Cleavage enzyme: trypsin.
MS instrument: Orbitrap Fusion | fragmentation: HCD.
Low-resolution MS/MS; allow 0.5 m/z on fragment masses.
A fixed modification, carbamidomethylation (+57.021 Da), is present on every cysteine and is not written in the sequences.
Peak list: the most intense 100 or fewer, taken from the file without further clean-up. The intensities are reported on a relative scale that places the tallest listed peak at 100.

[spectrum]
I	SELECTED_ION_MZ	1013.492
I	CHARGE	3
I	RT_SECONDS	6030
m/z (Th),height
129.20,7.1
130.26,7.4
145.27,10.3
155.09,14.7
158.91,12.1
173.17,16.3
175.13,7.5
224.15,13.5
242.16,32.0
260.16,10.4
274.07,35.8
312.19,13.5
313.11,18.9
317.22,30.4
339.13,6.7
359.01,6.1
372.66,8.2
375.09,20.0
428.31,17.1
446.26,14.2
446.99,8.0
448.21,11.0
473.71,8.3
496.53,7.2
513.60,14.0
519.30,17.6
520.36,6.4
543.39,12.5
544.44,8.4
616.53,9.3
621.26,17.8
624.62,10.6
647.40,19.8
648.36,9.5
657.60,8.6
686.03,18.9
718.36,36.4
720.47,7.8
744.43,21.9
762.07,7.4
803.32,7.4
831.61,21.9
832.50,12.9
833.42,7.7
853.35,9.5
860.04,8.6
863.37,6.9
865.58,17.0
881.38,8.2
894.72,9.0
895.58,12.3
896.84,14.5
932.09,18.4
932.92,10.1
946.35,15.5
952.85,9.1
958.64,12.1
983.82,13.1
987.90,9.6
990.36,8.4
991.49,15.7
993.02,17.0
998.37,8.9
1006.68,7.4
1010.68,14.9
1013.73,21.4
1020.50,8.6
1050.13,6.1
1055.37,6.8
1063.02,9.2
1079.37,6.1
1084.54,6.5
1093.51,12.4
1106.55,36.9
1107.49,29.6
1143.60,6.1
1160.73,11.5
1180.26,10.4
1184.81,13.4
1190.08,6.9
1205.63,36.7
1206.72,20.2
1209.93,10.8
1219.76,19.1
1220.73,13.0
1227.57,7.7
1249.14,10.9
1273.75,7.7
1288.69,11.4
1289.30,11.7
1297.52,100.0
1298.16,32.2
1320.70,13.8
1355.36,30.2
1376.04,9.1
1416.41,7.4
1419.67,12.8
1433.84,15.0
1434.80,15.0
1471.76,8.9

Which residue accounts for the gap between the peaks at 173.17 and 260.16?
The two peaks differ by 86.99; this matches serine (S), residue mass 87.03.

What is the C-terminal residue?
It is arginine (R).

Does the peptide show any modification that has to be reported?
No modifications to list.

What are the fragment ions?
y1 +R	175.13
y3 +AA	317.22
y4 +M	448.21
y5 +A	519.30
y6 +Q	647.40
y7 +A	718.36
y8 +L	831.61
y9 +C	991.49
y9^2	496.53
y10 +D	1106.55
y11 +L	1219.76
y12 +T	1320.70
y16^2	881.38
y17^2 +E	946.35
y19^2 +SF	1063.02
y24^2	1297.52
b2 +AT	173.17
b3 +S	260.16
b5 +AD	446.26
b6 +P	543.39
b16^2	803.32
b17^2 +L	860.04
y18-H2O^2	1010.68
b2-H2O	155.09
b3-H2O	242.16
b5-H2O	428.31
y13 or y27^2	1433.84
y5 13C	520.36
y6 13C	648.36
y8 13C	832.50
y10 13C	1107.49
y11 13C	1220.73

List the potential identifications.
ATSADPSGNLSFEKEALTLDCLAQAMAAR
Confidence in the match: confident

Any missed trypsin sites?
Number missed: 1, directly after K14.

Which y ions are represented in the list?
y1, y3, y4, y5, y6, y7, y8, y9, y10, y11, y12, y16, y17, y19 and y24.

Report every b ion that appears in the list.
b2, b3, b5, b6, b16 and b17.

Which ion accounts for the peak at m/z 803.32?
m/z 803.32 is labelled b16^2, which refers to the first 16 residues (ATSADPSGNLSFEKEA), charge 2+.